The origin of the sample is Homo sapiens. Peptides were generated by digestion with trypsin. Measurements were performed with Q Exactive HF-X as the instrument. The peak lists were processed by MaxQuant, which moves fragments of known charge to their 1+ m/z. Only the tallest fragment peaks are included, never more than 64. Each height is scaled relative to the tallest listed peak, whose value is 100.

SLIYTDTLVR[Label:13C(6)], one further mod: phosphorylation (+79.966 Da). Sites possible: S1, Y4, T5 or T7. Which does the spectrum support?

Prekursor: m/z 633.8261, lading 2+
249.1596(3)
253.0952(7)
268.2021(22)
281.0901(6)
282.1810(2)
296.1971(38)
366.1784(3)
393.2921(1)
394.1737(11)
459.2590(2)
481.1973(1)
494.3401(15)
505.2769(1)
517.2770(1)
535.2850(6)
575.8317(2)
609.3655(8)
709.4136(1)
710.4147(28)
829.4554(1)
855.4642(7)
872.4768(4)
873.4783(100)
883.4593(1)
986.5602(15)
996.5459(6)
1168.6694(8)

S1, not Y4, is consistent with b3 at 394.1737, y7 at 873.4783 and y8 at 986.5602. What is seen for y6 at 710.4147, y7 at 873.4783 and y8 at 986.5602 fits S1 and does not fit T5. y4 at 494.3401, y6 at 710.4147 and y7 at 873.4783 can be explained by S1 but not by T7. The peptide is S[Phospho]LIYTDTLVR[Label:13C(6)], with the modification on S1.

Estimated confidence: near certain
Annotation: 393.2921 y3; 494.3401 y4; 609.3655 y5; 710.4147 y6; 873.4783 y7; 986.5602 y8; 281.0901 b2; 394.1737 b3; 855.4642 y7-18; 296.1971 b3-98; 459.2590 b4-98; 253.0952 a2; 366.1784 a3; 481.1973 YTDT internal